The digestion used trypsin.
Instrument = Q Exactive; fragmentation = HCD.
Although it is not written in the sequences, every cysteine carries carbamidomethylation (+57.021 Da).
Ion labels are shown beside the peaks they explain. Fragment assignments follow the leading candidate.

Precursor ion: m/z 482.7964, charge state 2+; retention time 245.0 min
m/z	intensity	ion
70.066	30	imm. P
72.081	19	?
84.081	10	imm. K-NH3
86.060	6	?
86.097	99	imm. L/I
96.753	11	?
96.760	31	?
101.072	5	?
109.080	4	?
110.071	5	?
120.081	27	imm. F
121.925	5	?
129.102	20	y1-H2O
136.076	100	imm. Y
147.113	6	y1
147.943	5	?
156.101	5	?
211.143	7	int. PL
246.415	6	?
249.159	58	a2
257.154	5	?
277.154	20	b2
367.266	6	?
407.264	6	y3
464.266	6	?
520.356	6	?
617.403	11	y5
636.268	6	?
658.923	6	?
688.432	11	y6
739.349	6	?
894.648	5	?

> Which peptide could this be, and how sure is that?
YLAPLLFK
P(correct): 99%